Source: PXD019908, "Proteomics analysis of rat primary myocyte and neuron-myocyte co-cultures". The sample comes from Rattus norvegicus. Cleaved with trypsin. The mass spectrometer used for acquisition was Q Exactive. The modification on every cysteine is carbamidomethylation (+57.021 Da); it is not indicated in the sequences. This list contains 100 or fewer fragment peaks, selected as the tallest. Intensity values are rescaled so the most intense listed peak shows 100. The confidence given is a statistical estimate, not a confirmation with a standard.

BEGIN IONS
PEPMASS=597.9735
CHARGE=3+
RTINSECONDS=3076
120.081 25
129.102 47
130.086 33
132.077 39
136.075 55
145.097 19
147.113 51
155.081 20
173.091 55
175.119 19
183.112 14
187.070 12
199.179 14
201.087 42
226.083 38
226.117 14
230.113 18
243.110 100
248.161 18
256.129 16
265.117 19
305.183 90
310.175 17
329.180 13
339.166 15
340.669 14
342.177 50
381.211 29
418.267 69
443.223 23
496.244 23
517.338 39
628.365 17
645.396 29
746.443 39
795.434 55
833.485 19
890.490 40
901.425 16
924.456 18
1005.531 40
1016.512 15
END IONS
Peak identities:
| m/z | ion |
|---|---|
| 243.110 | b2 |
| 305.183 | y3 |
| 418.267 | y4 |
| 173.091 | internal TA |
| 147.113 | y1 |
| 342.177 | b3 |
| 129.102 | y1-H2O |
| 1005.531 | y10 |
| 890.490 | y9 |
| 746.443 | y7 |
| 517.338 | y5 |
| 226.083 | b2-NH3 |
| 130.086 | y1-NH3 |
| 645.396 | y6 |
| 443.223 | b4 |
| 155.081 | internal TA-H2O |
| 833.485 | y8 |
| 145.097 | internal TA-CO |
| 230.113 | internal TQ |
| 248.161 | y2 |
| 628.365 | y6-NH3 |
| 329.180 | internal QVT |
| 187.070 | internal AD |
Potential peptides:
- NQVTATTADGSTQVIGTK	firm
Modified residues: none; Formula: C73H126N22O30; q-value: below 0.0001; Protein: Dihydrolipoyl dehydrogenase, mitochondrial (Dld, Q6P6R2); Protein positions: 160-177; Taxon: Rattus norvegicus; Observed mass: 1790.899 Da; Order taken from the database: N1-Q2, A5-A8